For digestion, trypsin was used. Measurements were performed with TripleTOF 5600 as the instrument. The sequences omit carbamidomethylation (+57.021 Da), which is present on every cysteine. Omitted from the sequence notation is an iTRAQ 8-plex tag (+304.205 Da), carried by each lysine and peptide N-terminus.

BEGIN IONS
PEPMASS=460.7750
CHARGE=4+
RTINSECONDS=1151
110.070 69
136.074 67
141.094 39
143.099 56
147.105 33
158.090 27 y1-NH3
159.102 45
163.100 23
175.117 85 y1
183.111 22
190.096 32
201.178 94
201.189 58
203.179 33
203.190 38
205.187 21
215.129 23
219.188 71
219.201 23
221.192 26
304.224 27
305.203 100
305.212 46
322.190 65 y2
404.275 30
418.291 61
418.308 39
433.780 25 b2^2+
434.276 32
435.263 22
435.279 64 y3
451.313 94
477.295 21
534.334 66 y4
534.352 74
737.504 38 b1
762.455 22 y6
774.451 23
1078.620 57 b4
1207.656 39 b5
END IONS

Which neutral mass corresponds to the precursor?
It comes to 1839.071 Da, via (m/z − 1.00728) × 4.

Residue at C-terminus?
That is arginine (R).

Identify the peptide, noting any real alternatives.
KEPDEVVIFR - very high, 99%

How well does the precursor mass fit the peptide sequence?
Using the theoretical m/z of 460.7752, one obtains an error of -0.4 ppm.

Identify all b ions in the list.
b1, b2, b4 and b5.